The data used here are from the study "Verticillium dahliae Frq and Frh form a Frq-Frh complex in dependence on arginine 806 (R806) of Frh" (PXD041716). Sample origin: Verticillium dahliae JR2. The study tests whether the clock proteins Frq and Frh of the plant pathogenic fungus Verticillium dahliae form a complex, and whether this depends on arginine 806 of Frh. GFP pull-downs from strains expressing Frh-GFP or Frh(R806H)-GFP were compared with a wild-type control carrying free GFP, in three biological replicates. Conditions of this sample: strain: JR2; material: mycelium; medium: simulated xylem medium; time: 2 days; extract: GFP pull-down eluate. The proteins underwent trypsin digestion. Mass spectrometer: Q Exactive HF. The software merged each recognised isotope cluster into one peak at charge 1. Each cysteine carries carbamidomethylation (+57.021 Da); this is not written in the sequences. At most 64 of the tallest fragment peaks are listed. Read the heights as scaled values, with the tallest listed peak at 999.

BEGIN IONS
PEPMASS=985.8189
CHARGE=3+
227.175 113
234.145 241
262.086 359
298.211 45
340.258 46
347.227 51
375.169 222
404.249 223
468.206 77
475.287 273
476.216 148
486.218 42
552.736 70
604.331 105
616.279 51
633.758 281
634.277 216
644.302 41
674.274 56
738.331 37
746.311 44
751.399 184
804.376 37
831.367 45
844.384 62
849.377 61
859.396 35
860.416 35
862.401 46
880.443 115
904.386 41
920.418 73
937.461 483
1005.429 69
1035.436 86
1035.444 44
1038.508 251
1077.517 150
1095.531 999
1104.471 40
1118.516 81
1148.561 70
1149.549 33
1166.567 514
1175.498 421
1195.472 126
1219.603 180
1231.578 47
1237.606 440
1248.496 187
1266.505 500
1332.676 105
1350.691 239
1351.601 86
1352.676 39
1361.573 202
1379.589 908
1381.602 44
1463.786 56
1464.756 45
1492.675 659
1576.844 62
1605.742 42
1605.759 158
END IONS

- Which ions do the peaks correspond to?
  y2 +SK (234.145), y3 +I (347.227), y4 +G (404.249), y5 +A (475.287), y6 +E (604.331), y7 +F (751.399), y8 +E (880.443), y9 +G (937.461), y10 +T (1038.508), y11 +G (1095.531), y12 +A (1166.567), y13 +A (1237.606), y14 +I (1350.691), y15 +I (1463.786), y16 +L (1576.844), b2 +NM[Oxidation] (262.086), b3 +I (375.169), b4 +T (476.216), b8 (849.377), b9 +A (920.418), b10 +D (1035.444), b11 +C (1195.472), b12 +A (1266.505), b13 +I (1379.589), b14 +L (1492.675), b15 +I (1605.759), y11-H2O (1077.517), y12-H2O (1148.561), y12-NH3 (1149.549), y13-H2O (1219.603), y14-H2O (1332.676), b6-H2O (616.279), b8-H2O (831.367), b12-H2O (1248.496), b13-H2O (1361.573), a13 (1351.601), int(IL) (227.175), int(AIL) (298.211), int(ILI) (340.258)

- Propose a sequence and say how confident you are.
  NM[Oxidation]ITGTSQADCAILIIAAGTGEFEAGISK, probability 99%

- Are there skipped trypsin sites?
  There are none.

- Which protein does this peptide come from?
  Elongation factor 1-alpha (BJF96_g9814, A0AA44WCG4), residues 115 to 143; it is shared, with other genes numbering 2.